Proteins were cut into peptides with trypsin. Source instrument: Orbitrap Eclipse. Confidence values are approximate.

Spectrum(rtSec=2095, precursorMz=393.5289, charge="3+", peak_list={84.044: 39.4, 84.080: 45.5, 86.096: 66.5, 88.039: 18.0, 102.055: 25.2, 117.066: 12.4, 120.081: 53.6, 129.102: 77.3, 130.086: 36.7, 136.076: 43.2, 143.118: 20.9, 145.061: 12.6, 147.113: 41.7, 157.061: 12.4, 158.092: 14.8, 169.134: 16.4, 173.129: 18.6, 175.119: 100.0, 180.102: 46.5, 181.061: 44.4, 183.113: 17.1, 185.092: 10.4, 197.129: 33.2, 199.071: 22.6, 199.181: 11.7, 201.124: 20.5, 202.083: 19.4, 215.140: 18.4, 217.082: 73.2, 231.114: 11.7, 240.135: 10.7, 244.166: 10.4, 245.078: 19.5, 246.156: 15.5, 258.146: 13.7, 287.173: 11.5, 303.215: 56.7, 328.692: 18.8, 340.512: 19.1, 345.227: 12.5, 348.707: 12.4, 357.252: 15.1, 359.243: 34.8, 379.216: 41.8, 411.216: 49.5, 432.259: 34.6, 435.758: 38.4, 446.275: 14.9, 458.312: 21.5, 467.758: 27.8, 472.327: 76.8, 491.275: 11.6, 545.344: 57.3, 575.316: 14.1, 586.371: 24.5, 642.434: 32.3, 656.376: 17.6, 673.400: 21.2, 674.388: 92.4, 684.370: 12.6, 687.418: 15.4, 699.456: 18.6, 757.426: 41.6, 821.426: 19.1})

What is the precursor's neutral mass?
Result 1177.565 Da; calc: (m/z − 1.00728) × 3.

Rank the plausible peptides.
DELM[Oxidation]ELEKR [secure, 99%]

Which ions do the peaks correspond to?
84.044  Imm-E-H2O
84.080  Imm-K-NH3
86.096  Imm-L/I
88.039  a1
102.055  Imm-E
158.092  y1-NH3
175.119  y1
217.082  a2
245.078  b2
303.215  y2
328.692  y5-H2O^2
379.216  y6-CH4SO^2
411.216  y6^2
432.259  y3
435.758  y7-CH4SO^2
467.758  y7^2
545.344  y4
656.376  y5-H2O
674.388  y5
757.426  y6-CH4SO
821.426  y6

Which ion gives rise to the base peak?
m/z 175.119 is due to y1, that is, the last residue (R), charge 1+.